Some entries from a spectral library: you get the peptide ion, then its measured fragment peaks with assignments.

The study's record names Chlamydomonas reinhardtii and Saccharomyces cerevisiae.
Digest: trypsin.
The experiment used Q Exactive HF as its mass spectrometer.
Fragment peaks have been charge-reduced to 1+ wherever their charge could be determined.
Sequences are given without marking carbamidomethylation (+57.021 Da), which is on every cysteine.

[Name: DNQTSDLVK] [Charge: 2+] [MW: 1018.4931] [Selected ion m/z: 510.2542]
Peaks
* 72.081   37.77 = Imm-V
* 74.061   6.72 = Imm-T
* 84.045   11.93 = Imm-Q-NH3
* 84.081   30.88 = Imm-K-NH3
* 85.011   8.81
* 86.097   100.00 = Imm-L/I
* 87.027   4.63
* 87.056   8.03 = Imm-N
* 88.040   31.23 = a1
* 100.076   3.42
* 101.071   17.19 = Imm-Q
* 102.055   6.54
* 103.022   12.99
* 103.039   9.64
* 104.053   3.02
* 106.066   3.17
* 110.072   8.90
* 112.087   3.67
* 115.050   3.91
* 115.087   4.90
* 118.999   9.03
* 120.081   24.43
* 121.032   3.31
* 122.081   46.92
* 128.082   3.28
* 129.055   3.96
* 129.066   3.08
* 129.102   58.15 = y1-H2O
* 130.087   25.27 = y1-NH3
* 132.077   3.88
* 134.993   16.47
* 136.076   14.72
* 143.082   5.15
* 143.118   9.68
* 147.113   52.15 = y1
* 153.004   5.15
* 157.134   4.17
* 159.077   3.02
* 168.999   3.12
* 169.134   2.98
* 171.112   6.10
* 173.129   6.74
* 174.056   3.04
* 175.119   21.97
* 178.053   8.81
* 183.113   5.42
* 185.056   12.47
* 185.093   3.61
* 185.129   3.01
* 185.165   19.48
* 186.125   4.13
* 187.072   3.68
* 187.145   4.16
* 189.088   3.12
* 195.040   8.63
* 197.129   3.75
* 199.180   10.94
* 200.140   8.88
* 201.123   17.48
* 202.083   6.90 = a2
* 203.019   8.59
* 205.036   3.83
* 205.120   3.56
* 210.025   12.98
* 212.067   8.76 = b2-H2O
* 212.104   3.42
* 213.051   10.82 = b2-NH3
* 213.159   7.59
* 226.082   4.90
* 226.118   3.45
* 226.154   3.20
* 227.176   3.31
* 228.135   3.00
* 229.119   4.30
* 230.077   20.37 = b2
* 234.145   3.59
* 244.165   11.74
* 246.181   14.42 = y2
* 247.105   4.46
* 250.153   4.91
* 272.188   7.70
* 304.115   3.82 = TSD internal
* 316.150   5.54 = SDL internal
* 321.132   3.23
* 341.109   5.10 = b3-NH3
* 358.136   3.20 = b3
* 359.265   6.24 = y3
* 381.201   3.03
* 409.232   15.22
* 417.199   4.90 = TSDL internal
* 435.222   4.07
* 474.292   4.29 = y4
* 475.216   3.28
* 504.281   3.41
* 561.325   23.74 = y5
* 662.372   25.39 = y6
* 772.418   9.31 = y7-H2O
* 773.410   10.24 = y7-NH3
* 790.430   7.52 = y7
* 967.441   6.60
//
P(correct): 0.99

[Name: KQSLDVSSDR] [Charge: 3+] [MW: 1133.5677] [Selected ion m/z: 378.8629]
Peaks
* 84.045   5.17 = Imm-Q-NH3
* 84.081   26.81 = Imm-K-NH3
* 85.011   4.80
* 85.029   1.44
* 86.097   23.90 = Imm-L/I
* 87.056   2.29
* 88.040   8.02 = Imm-D
* 101.071   5.24 = Imm-Q
* 101.108   3.13 = a1
* 102.055   2.59
* 103.022   4.06
* 103.039   3.92
* 104.071   2.89
* 110.071   7.57
* 112.087   3.63 = Imm-R-NH3
* 115.087   1.80
* 116.071   3.31
* 119.016   1.96
* 120.081   3.27 = b2-H2O++
* 121.032   1.35
* 122.081   25.56
* 128.081   1.72
* 129.055   2.75
* 129.066   5.47
* 129.102   27.15
* 130.086   3.00
* 134.993   2.42
* 135.047   4.18
* 136.076   2.43
* 137.027   1.32
* 139.087   1.69
* 141.103   1.43
* 143.118   1.36
* 147.077   2.41 = SS-CO internal
* 147.113   6.37
* 150.988   2.30
* 158.056   2.26
* 158.093   5.50 = y1-NH3
* 159.113   3.47 = VS-CO internal
* 160.044   2.08
* 166.984   2.06
* 167.019   2.63
* 169.098   3.67 = VS-H2O internal
* 171.113   1.57
* 173.129   3.38 = SL-CO internal
* 175.072   1.74 = SS internal
* 175.119   46.90 = y1
* 187.108   6.83 = VS internal
* 187.146   1.43
* 199.108   2.84
* 201.124   3.31 = SL internal
* 210.026   5.90
* 215.143   1.41
* 220.927   12.16
* 222.124   2.10
* 223.604   1.41 = y4-H2O++
* 223.718   8.39
* 232.608   3.92 = y4++
* 239.150   3.85 = b2-H2O
* 240.135   9.30 = b2-NH3
* 241.015   1.35
* 244.166   2.93
* 246.157   2.41
* 257.161   5.90 = b2
* 259.026   4.15
* 272.172   4.96
* 273.121   5.34 = y2-NH3
* 290.146   10.25 = y2
* 303.052   2.13
* 315.162   6.41
* 316.151   2.58 = SLD internal
* 327.169   2.12 = b3-NH3
* 332.059   5.56
* 333.063   20.86
* 344.192   8.92 = b3
* 360.158   4.21
* 377.175   72.17 = y3
* 399.240   1.48
* 426.199   2.70
* 428.190   5.13
* 444.211   3.46 = QSLD internal
* 446.199   5.60 = y4-H2O
* 447.187   3.65 = y4-NH3
* 455.782   2.65
* 457.279   6.95 = b4
* 461.270   2.76
* 463.235   3.20
* 464.210   100.00 = y4
* 502.232   1.70
* 505.269   2.70
* 516.289   2.57
* 554.293   3.31 = b5-H2O
* 555.279   3.31 = b5-NH3
* 563.278   10.85 = y5
* 572.304   51.37 = b5
* 592.303   2.21
* 629.326   2.88
* 643.383   1.36
* 671.376   5.68 = b6
* 678.311   1.51 = y6
//
P(correct): 0.99

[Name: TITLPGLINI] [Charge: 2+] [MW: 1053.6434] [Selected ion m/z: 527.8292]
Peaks
* 74.061   2.25 = a1
* 84.045   2.17
* 84.081   2.66
* 85.011   6.00
* 86.097   86.52 = Imm-L/I
* 87.045   8.14
* 87.056   7.34 = Imm-N
* 89.060   11.11
* 92.017   2.24
* 97.065   2.13
* 99.044   2.40
* 101.071   5.79
* 102.091   3.54
* 103.021   3.93
* 113.060   3.72
* 116.071   2.34
* 118.999   10.75
* 119.051   2.71
* 120.081   16.42
* 123.080   4.12
* 123.117   9.53
* 124.112   3.12
* 129.102   7.03
* 130.086   2.90
* 132.102   15.36 = y1
* 133.065   4.57
* 133.086   8.67
* 134.993   9.70
* 136.076   4.08
* 139.075   2.28
* 141.102   2.11
* 142.122   2.13
* 143.118   2.90
* 144.102   3.18
* 147.113   4.30
* 150.970   3.35
* 153.003   2.06
* 154.123   4.37
* 155.081   9.85 = PG internal
* 159.114   3.96
* 166.086   9.23
* 169.133   3.40
* 170.118   3.15
* 171.149   6.82
* 172.108   4.39
* 175.119   7.03
* 177.112   3.10
* 178.053   4.10
* 179.107   6.95
* 185.165   2.40
* 187.110   8.56
* 187.144   100.00 = a2
* 197.128   3.01 = b2-H2O
* 199.180   3.08 = LI-CO internal
* 200.140   13.68
* 210.025   4.17
* 212.091   15.26
* 215.139   33.20 = b2
* 216.123   5.38
* 226.180   2.84
* 227.176   2.17 = LI internal
* 228.135   15.36 = y2-H2O
* 229.118   28.10 = y2-NH3
* 240.171   5.07
* 242.175   2.32
* 246.145   29.35 = y2
* 249.147   2.16
* 265.177   4.53
* 268.166   42.26 = LPG internal
* 277.994   3.73
* 281.172   2.50
* 284.188   2.70
* 285.203   5.31
* 291.192   5.79
* 296.197   5.73
* 298.176   33.13 = b3-H2O
* 316.187   16.98 = b3
* 337.186   2.98
* 339.226   2.46
* 351.203   8.34
* 353.255   22.79
* 359.228   3.06 = y3
* 369.212   6.05 = TLPG internal
* 381.250   25.24 = LPGL internal
* 411.260   10.92 = b4-H2O
* 429.270   2.79 = b4
* 464.287   13.04
* 478.267   4.68
* 482.300   7.51
* 495.289   7.12 = PGLIN internal
* 496.277   13.50
* 509.234   2.08
* 565.336   7.43 = b6-H2O
* 583.344   4.10 = b6
* 609.360   2.99 = y6-NH3
* 626.387   19.62 = y6
* 660.403   3.83
* 678.417   9.81 = b7-H2O
* 696.427   2.48 = b7
* 840.459   2.09
//
P(correct): 0.99